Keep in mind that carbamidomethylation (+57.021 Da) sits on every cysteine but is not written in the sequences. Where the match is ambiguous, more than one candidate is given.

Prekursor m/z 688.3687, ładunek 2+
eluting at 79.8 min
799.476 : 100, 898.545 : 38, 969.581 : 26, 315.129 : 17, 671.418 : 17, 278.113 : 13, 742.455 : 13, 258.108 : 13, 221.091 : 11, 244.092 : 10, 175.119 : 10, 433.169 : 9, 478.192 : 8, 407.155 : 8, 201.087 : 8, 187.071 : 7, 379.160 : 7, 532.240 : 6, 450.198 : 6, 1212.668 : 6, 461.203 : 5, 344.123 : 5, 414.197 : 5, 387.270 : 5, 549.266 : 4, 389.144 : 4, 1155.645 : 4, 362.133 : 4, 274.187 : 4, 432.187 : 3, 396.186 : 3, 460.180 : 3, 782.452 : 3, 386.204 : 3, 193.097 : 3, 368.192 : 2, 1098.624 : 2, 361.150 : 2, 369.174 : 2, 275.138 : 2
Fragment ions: y1 +R (175.119), y2 +V (274.187), y3 +L (387.270), y6 +GNI (671.418), y7 +A (742.455), y8 +G (799.476), y9 +V (898.545), y10 +A (969.581), y11 +E (1098.624), y12 +G (1155.645), y13 +G (1212.668), b2 +YG (221.091), b3 +G (278.113), b4 +E (407.155), b5 +A (478.192), y8-17 (782.452), b4-18 (389.144), b5-18 (460.180), a2 (193.097), a4 (379.160), a5 (450.198), internal GE (187.071), internal EA (201.087), internal GGE (244.092), internal GEA (258.108), internal GGEA (315.129)
ID: YGGEAVGAGNILVR
Confidence in the match: secure, 99%
Formula: C60H98N18O19
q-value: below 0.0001

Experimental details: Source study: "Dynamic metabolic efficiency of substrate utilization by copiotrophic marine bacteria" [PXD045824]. The study covers Alteromonas macleodii and Ruegeria pomeroyi DSS-3. Sample conditions: strain: DSS-3; material: cells; medium: acetate. Digestion of the proteins employed trypsin. The mass spectrometer used for acquisition was Orbitrap Fusion.